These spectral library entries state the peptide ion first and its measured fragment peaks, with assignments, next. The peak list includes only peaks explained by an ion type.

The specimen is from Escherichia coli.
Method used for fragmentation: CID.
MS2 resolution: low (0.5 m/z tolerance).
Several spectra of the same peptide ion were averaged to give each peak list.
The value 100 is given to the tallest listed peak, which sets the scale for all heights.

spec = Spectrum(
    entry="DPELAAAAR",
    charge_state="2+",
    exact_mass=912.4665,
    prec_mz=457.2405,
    mz=[175.10,185.10,195.10,213.10,229.20,246.20,317.30,324.10,342.20,388.30,389.30,399.90,459.30,508.20,526.20,527.20,572.30,573.30,597.20,668.40,669.40,683.50,684.50,701.40,702.40,739.40],
    intensity=[10,8,10,18,5,17,42,16,85,100,16,27,32,4,75,18,76,18,25,11,4,13,4,33,16,7],
    label=["y1","a2","b2-18","b2","y2-17","y2","y3","b3-18","b3","y4","y4 iso1","y8^2","y5","b5-18","b5","b5 iso1","y6","y6 iso1","b6","b7","b7 iso1","y7-18","y7-18 iso1","y7","y7 iso1","b8"]
)
P(correct): 99%

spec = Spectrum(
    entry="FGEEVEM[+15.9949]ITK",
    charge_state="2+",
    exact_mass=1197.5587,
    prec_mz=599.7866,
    mz=[205.10,248.30,316.20,334.30,361.30,445.30,463.20,508.30,509.30,526.40,544.20,562.30,637.40,638.40,691.40,736.40,737.50,847.50,865.50,866.50,951.50,952.50,994.50,995.50,1034.50,1051.50,1052.50,1053.50],
    intensity=[11,10,9,17,10,12,26,28,9,9,13,22,100,28,9,90,27,8,61,22,14,8,20,10,9,26,26,9],
    label=["b2","y2","b3-18","b3","y3","b4-18","b4","y4","y4 iso1","y9^2","b5-18","b5","y5","y5 iso1","b6","y6","y6 iso1","y7-18","y7","y7 iso1","b8","b8 iso1","y8","y8 iso1","b9-18 or y9-17","y9","b9","b9 iso1"]
)
P(correct): 99%